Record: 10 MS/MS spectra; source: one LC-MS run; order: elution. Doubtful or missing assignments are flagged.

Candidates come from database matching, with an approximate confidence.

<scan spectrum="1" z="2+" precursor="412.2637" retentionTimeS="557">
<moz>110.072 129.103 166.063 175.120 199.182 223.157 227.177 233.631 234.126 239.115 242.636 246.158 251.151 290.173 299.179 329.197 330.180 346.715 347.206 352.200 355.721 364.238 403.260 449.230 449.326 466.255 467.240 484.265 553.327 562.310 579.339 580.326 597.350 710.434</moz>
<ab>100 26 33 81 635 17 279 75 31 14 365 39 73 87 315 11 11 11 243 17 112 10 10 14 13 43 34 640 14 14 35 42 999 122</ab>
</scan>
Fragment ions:
y1+ +R 175.120
y2+ +A 246.158
y3+ +T 347.206
y4+ +H 484.265
y4++ 242.636
y5+ +I 597.350
y5++ 299.179
y6+ +I 710.434
y6++ 355.721
b2+ +LI 227.177
y3-H2O+ 329.197
y3-NH3+ 330.180
y4-H2O+ 466.255
y4-NH3+ 467.240
y4-H2O++ 233.631
y4-NH3++ 234.126
y5-H2O+ 579.339
y5-NH3+ 580.326
y5-H2O++ 290.173
y6-H2O++ 346.715
a2+ 199.182
precursor-H2O++ 403.260
int IH-CO 223.157
int HT 239.115
int IH 251.151
int IHT 352.200
int IIH 364.238
imm. H 110.072
Best candidate: LIIHTAR
Confidence: 99%
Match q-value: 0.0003 | Protein match: Small ribosomal subunit protein uS3 (rpsC, A0A4P6HMI5) | Observed mass: 822.513 Da

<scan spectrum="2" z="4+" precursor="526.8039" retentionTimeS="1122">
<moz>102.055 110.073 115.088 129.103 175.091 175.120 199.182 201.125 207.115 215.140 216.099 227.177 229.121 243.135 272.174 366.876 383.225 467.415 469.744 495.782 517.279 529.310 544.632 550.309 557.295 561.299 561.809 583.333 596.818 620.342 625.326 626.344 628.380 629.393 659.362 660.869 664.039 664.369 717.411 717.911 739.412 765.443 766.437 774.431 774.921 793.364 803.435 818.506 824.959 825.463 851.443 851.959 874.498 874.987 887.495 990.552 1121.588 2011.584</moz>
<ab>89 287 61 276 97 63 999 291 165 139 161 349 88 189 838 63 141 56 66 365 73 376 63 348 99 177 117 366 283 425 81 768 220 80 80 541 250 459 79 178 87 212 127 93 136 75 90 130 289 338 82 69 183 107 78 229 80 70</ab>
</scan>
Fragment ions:
y1+ +R 175.120
y2+ +P 272.174
y4+ +KE 529.310
y5+ +V 628.380
y6+ +H 765.443
y6++ 383.225
y8+ +PQ 990.552
y8++ 495.782
y9+ +M 1121.588
y9++ 561.299
y10++ +A 596.818
y11++ +K 660.869
y12++ +I 717.411
y13++ +N 774.431
y14++ +T 824.959
y14+++ 550.309
y15++ +V 874.498
y15+++ 583.333
y16+++ +E 626.344
y17+++ +L 664.039
b2+ +LL 227.177
b7-NH3+ 766.437
a2+ 199.182
int VT 201.125
int LE-CO 215.140
int TN 216.099
int EV 229.121
int LE 243.135
imm. E 102.055
imm. H 110.073
y17+++ iso1 664.369
y12++ iso1 717.911
y14++ iso1 825.463
Best candidate: LLEVTNIKAMPQHVKEPR with an M+1 precursor
Confidence: 99%
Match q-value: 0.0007 | Protein match: Dissimilatory-type sulfite reductase subunit alpha (dsrA, A0A4P6I528) | Observed mass: 2103.186 Da (M+1 peak)

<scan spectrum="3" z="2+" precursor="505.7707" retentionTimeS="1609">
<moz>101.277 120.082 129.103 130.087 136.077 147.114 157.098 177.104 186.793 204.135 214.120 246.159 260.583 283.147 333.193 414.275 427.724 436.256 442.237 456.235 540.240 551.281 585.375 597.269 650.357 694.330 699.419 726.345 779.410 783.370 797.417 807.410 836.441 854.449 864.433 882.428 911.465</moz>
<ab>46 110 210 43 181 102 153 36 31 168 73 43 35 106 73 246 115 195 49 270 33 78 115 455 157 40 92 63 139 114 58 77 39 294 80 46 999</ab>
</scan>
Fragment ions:
y1+ +K 147.114
y2+ +G 204.135
y4+ +PL 414.275
y5+ +D(na) 551.281
y6+ +V 650.357
y7+ +F 797.417
y8+ +G 854.449
y8++ 427.724
y9+ +G 911.465
y9++ 456.235
b2+ +VG 157.098
b3+ +G 214.120
b6+ +FVD(na) 597.269
b7+ +P 694.330
b8+ +L 807.410
b9+ +G 864.433
y1-NH3+ 130.087
y7-H2O+ 779.410
y8-H2O+ 836.441
b5-H2O+ 442.237
a2+ 129.103
imm. F 120.082
Best candidate: VGGFVDPLGK + a sodium ion in place of a proton (+21.982 Da) (site open)
Confidence: 90%
Protein match: Aldehyde ferredoxin oxidoreductase (C3Y92_00790, A0A4V0YQC8) | Observed mass: 1009.527 Da

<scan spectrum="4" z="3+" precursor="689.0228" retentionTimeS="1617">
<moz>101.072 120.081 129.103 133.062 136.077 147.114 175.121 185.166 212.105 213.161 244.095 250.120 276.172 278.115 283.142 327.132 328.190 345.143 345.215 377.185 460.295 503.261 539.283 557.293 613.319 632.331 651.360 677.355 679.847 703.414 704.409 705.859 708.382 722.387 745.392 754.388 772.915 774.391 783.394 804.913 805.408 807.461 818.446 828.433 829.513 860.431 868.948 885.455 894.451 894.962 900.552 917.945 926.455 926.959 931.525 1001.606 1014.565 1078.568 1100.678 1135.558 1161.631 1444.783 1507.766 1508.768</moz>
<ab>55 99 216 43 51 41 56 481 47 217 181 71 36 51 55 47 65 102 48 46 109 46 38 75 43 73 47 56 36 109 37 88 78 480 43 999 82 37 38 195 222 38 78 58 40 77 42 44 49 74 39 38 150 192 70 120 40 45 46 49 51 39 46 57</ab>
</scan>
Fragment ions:
y1+ +R 175.121
y2+ +T 276.172
y4+ +LA 460.295
y6+ +KD 703.414
y7+ +D 818.446
y8+ +L 931.525
y9+ +M(ox) 1078.568
y10++ +F 613.319
y12++ +GA 677.355
y13++ +G 705.859
y14+ +P 1507.766
y14++ 754.388
y15++ +T 804.913
y16++ +Q 868.948
y17++ +D 926.455
b2+ +LV 213.161
b3+ +D 328.190
b5+ +QT 557.293
b14++ 745.392
b17++ +DLA 894.962
y9-CH4SO+ 1014.565
y10-CH4SO+ 1161.631
y14-CH4SO++ 722.387
y15-CH4SO++ 772.915
y16-NH3++ 860.431
y17-NH3++ 917.945
b5-H2O+ 539.283
a2+ 185.166
int PGG 212.105
int DQ 244.095
int PGGA 283.142
int DQT-H2O 327.132
int DQT 345.143
imm. Q 101.072
imm. F 120.081
y15++ iso1 805.408
y17++ iso1 926.959
y14+ iso1 1508.768
Best candidate: LVDQTPGGAFM(ox)LDKDLATR with an M+1 precursor
Confidence: 99%
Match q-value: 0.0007 | Protein match: Ferritin (C3Y92_07995, A0A4P6HJX0) | Observed mass: 2064.047 Da (M+1 peak)

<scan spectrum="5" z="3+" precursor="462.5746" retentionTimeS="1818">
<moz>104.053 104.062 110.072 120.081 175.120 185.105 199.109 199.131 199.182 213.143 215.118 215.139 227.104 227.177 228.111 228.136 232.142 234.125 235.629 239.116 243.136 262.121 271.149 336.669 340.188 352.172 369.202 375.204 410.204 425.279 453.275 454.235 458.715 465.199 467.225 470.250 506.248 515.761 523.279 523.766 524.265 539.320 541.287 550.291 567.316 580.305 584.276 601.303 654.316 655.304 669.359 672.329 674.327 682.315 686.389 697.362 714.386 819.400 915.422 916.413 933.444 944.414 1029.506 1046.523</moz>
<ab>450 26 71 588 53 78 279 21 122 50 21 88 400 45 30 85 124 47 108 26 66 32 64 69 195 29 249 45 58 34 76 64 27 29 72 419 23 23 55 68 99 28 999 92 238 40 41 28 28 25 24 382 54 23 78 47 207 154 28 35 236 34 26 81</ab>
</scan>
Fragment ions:
y1+ +R 175.120
y2+ +G 232.142
y3+ +H 369.202
y3++ 185.105
y4+ +T 470.250
y4++ 235.629
y5+ +A 541.287
y5++ 271.149
y6+ +M 672.329
y6++ 336.669
y7+ +F 819.400
y7++ 410.204
y8+ +N 933.444
y8++ 467.225
y9+ +I 1046.523
y9++ 523.766
y10++ +I 580.305
b2+ +PE 227.104
b3+ +I 340.188
b4+ +I 453.275
b5+ +N 567.316
b6+ +F 714.386
y2-NH3+ 215.118
y3-NH3+ 352.172
y5-H2O+ 523.279
y5-NH3+ 524.265
y6-H2O+ 654.316
y6-NH3+ 655.304
y8-H2O+ 915.422
y8-NH3+ 916.413
y8-NH3++ 458.715
y9-NH3+ 1029.506
b5-NH3+ 550.291
b6-NH3+ 697.362
a2+ 199.109
a4+ 425.279
a5+ 539.320
a6+ 686.389
int II-CO 199.182
int EI-CO 215.139
int II 227.177
int IN 228.136
int NF-CO 234.125
int TH 239.116
int EI 243.136
int NF 262.121
int INF 375.204
int INFM 506.248
imm. M 104.053
imm. H 110.072
imm. F 120.081
Best candidate: PEIINFMATHGR
Confidence: 99%
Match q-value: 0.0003 | Protein match: Riboflavin biosynthesis protein RibBA (ribBA, A0A4P6HU99) | Observed mass: 1384.702 Da | Cleavage: one end was not made by the enzyme

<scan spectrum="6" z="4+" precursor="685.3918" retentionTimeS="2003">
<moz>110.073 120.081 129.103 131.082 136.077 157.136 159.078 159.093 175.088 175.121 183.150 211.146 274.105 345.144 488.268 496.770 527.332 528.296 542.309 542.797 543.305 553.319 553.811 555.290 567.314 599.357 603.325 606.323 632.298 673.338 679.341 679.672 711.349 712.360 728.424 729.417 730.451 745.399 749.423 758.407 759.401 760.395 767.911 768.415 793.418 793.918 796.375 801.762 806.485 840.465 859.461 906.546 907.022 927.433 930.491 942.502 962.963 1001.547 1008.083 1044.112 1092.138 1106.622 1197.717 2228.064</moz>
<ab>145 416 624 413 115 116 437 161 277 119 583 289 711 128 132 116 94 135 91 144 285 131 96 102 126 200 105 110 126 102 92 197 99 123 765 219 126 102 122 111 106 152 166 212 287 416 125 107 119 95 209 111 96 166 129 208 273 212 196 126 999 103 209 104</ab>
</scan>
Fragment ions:
y7+ 730.451
y12+ 1197.717
y12++ 599.357
y20++ 1008.083
y22++ +PA 1092.138
y22+++ 728.424
b2+ +SA 159.078
b3+ +D 274.105
b4+ +A 345.144
b6+ +PI 555.290
y1-H2O+ 129.103
a2+ 131.082
imm. F 120.081
Best candidate: SADAPIPAGFTVLGDKPVTAVLDKGGIK with an M+1 precursor
Confidence: 90%
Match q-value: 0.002 | Protein match: Uncharacterized protein (C3Y92_12075, A0A4P6HL64) | Observed mass: 2737.538 Da (M+1 peak)

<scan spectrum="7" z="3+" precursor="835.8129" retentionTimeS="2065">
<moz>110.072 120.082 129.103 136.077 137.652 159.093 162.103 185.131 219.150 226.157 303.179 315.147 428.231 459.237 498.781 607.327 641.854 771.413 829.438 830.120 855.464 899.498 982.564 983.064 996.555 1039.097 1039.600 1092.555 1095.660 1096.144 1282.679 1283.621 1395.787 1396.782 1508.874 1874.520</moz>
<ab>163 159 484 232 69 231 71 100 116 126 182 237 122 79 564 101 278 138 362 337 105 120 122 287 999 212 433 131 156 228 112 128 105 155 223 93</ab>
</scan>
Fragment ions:
y6+ 771.413
y7+ +K 899.498
y8+ +P 996.555
y8++ 498.781
y17++ 982.564
y18++ +I 1039.097
y19++ +I 1095.660
b3+ +AGW 315.147
b4+ +I 428.231
b12+ 1282.679
b12++ 641.854
b13+ +L 1395.787
b14+ +L 1508.874
int AL 185.131
int PK 226.157
imm. W 159.093
y17++ iso1 983.064
y18++ iso1 1039.600
b13+ iso1 1396.782
Best candidate: AGWIINLGRTEALLPKEEQIPR with an M+1 precursor
Confidence: 90%
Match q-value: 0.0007 | Protein match: Transcription termination/antitermination protein NusA (nusA, A0A4P6HLR2) | Observed mass: 2504.417 Da (M+1 peak)

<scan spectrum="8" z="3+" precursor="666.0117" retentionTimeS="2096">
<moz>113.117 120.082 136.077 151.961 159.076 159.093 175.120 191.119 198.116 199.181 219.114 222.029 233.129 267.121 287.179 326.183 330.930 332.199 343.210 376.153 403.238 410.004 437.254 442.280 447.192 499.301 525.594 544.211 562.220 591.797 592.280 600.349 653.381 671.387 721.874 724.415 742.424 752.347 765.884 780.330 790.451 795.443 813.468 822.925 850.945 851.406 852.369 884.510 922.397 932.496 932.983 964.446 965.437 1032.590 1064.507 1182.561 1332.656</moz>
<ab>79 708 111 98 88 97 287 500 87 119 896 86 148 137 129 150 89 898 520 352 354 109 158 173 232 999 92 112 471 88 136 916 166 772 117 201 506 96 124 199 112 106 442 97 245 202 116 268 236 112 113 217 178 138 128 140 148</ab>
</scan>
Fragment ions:
y1+ +R 175.120
y3+ +PA 343.210
y4+ +V 442.280
y5+ +G 499.301
y6+ +T 600.349
y7+ +A 671.387
y8+ +A 742.424
y9+ +A 813.468
y14+ 1332.656
b2+ +AF 219.114
b3+ +I 332.199
b4+ +A 403.238
b9+ 964.446
b11+ +FA 1182.561
y3-NH3+ 326.183
y7-H2O+ 653.381
y8-H2O+ 724.415
y9-H2O+ 795.443
a2+ 191.119
int TG 159.076
int PYD 376.153
int APYD 447.192
int PYDAD 562.220
imm. F 120.082
imm. Y 136.077
Best candidate: AFIAPYDADFAAAATGVPAR with an M+1 precursor
Confidence: 99%
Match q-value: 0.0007 | Protein match: Thiosulfate reductase (C3Y92_16355, A0A4P6HN92) | Observed mass: 1995.013 Da (M+1 peak)

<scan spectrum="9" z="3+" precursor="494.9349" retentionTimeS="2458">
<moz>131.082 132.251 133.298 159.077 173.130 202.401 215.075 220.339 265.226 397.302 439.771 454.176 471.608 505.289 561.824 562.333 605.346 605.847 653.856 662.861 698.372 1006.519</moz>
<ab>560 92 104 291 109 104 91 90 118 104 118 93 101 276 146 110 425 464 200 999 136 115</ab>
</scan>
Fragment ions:
y6++ 439.771
y7++ +M 505.289
y8++ +I 561.824
y9++ +S 605.346
y10++ +D 662.861
y11++ +A 698.372
b2+ +SA 159.077
y10-H2O++ 653.856
a2+ 131.082
y9++ iso1 605.847
Best candidate: SADSIMWTVK(me3)FR
Confidence: 80%
Not ruled out: another sequence or form (prob. 20%)
Observed mass: 1481.783 Da

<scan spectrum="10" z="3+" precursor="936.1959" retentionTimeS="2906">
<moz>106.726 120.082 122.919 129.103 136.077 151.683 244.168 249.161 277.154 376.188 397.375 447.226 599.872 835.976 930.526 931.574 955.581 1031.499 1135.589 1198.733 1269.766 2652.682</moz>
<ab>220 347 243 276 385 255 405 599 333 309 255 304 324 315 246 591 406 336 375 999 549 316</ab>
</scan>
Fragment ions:
y2+ +PK 244.168
y9+ 931.574
y12+ +PVA 1198.733
y12++ 599.872
y13+ +A 1269.766
b2+ +LY 277.154
y1-H2O+ 129.103
a2+ 249.161
int FLD 376.188
int AFLD 447.226
imm. F 120.082
imm. Y 136.077
Best candidate: LYEDELTLAFLDIAPVAPGHALVIPK with an M+1 precursor
Confidence: 60%
Not ruled out: another sequence or form (prob. 40%)
Observed mass: 2805.566 Da (M+1 peak)

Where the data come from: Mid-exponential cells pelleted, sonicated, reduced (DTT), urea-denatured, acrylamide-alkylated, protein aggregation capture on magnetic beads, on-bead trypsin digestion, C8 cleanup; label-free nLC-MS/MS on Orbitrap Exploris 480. Sample conditions: material: cells; genotype: wild type; treatment: electron donor: ethanol; dose: 20 mM; medium: sulfate basal medium with cobalt and vitamin B12; time: mid-exponential phase. The protease used was trypsin. Data were collected with HCD fragmentation on Orbitrap Exploris 480.